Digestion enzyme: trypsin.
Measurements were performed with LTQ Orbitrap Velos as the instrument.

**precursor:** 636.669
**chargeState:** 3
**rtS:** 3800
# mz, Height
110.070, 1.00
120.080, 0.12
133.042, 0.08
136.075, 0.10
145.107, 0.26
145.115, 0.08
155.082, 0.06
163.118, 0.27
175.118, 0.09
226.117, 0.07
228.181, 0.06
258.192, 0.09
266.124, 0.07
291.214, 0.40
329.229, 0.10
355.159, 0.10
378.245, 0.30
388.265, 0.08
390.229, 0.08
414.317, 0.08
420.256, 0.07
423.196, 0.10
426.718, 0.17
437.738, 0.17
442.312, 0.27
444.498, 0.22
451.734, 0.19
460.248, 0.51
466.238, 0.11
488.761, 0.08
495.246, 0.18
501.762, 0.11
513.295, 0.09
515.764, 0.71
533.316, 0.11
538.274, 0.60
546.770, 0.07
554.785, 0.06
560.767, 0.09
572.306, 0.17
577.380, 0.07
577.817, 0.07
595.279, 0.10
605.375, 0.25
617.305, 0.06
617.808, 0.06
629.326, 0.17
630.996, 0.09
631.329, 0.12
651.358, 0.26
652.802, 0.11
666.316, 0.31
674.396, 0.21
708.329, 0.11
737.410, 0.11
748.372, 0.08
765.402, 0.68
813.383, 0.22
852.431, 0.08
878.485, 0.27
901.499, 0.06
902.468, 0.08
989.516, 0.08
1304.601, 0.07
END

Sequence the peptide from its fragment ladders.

From precursor m/z 636.669 and charge 3+, the neutral mass comes to 1906.985 Da.

y ions: C-terminus first, starting mass water plus a proton (19.018):
y1 291.214: +272.196 = K(+144.10)
y2 378.245: +87.031 = S
y3 538.274: +160.029 = C(+57.02)
y4 651.358: +113.084 = L/I
y6 878.485: +227.127 = a gap that fits A + R, or L/I + N, or Q + V (order open)
The last y ion falls 1029.51 short of MH+, which corresponds to a gap (residues unknown)

b series, N-terminal residue first, counted from a proton (1.007):
b1 258.192: +257.185 = L/I with the terminal +144.10
b2 329.229: +71.037 = A
b3 442.312: +113.083 = L/I
b4 605.375: +163.063 = Y
b5 765.402: +160.027 = C(+57.02)
b6 902.468: +137.066 = H

b 902.468 plus y 878.485 differs from the neutral mass plus two protons by 128.05 = Q

From these steps alone: (+144.10)-LALYC(+57.02)HQ[gap 227.127]LC(+57.02)SK(+144.10). L is written for L/I.

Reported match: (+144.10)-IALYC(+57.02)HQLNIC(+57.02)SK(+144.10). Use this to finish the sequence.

The gap of 227.127 is LN, calculated 227.127.
Calculated mass 1907.000 Da; observed 1906.985 Da.

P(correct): 99%
Fragment matches: [(110.070, "imm. H"), (133.042, "imm. C(cam)"), (136.075, "imm. Y"), (258.192, "b1"), (266.124, "int. HQ"), (291.214, "y1"), (329.229, "b2"), (378.245, "y2"), (414.317, "a3"), (442.312, "b3"), (451.734, "b6 2+"), (515.764, "b7 2+"), (538.274, "y3"), (572.306, "b8 2+"), (577.380, "a4"), (605.375, "b4"), (629.326, "b9 2+"), (630.996, "precursor-NH3 3+"), (631.329, "precursor-NH3 3+ iso1"), (651.358, "y4"), (737.410, "a5"), (748.372, "y5-NH3"), (765.402, "b5"), (878.485, "y6"), (902.468, "b6"), (989.516, "y7-NH3")]